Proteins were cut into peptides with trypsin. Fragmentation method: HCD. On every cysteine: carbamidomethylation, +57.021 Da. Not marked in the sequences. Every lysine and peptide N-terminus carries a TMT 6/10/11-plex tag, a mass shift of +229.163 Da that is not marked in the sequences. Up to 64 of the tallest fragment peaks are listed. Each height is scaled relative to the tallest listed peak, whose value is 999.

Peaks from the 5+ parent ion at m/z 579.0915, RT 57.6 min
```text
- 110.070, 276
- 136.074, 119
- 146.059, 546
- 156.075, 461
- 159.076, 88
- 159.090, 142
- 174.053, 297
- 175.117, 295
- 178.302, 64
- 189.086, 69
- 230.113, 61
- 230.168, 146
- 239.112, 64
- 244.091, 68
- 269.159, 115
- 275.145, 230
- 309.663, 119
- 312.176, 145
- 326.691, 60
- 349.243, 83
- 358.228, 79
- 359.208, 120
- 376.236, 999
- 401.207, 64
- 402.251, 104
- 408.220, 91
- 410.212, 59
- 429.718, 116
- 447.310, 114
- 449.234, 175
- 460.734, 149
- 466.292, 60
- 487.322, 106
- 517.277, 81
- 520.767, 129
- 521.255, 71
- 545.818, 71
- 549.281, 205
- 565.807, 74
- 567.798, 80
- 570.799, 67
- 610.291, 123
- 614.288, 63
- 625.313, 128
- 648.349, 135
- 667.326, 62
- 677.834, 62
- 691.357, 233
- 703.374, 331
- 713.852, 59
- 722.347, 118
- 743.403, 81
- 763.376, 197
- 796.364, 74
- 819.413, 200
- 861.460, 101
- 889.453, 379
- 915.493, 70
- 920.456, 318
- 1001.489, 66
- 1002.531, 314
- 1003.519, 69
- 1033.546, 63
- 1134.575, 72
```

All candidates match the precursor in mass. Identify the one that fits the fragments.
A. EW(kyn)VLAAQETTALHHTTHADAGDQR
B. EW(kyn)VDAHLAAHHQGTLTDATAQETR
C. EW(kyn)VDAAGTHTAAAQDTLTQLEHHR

Answer: C (EW(kyn)VDAAGTHTAAAQDTLTQLEHHR). Matching b and y ions: 4 for A, 5 for B and 17 for C.

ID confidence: 90%
Marked peaks:
m/z 110.070: imm H
m/z 159.090: imm W
m/z 175.117: y1
m/z 230.113: internal AGT
m/z 230.168: tag ion
m/z 312.176: y2
m/z 359.208: b1
m/z 401.207: y6-H2O^2+
m/z 410.212: y6^2+
m/z 449.234: y3
m/z 460.734: y7^2+
m/z 517.277: y8^2+
m/z 549.281: b2
m/z 567.798: y9^2+
m/z 625.313: y10^2+
m/z 648.349: b3
m/z 677.834: b11-H2O^2+
m/z 691.357: y5
m/z 722.347: b12^2+
m/z 763.376: b4
m/z 819.413: y6
m/z 920.456: y7
m/z 1033.546: y8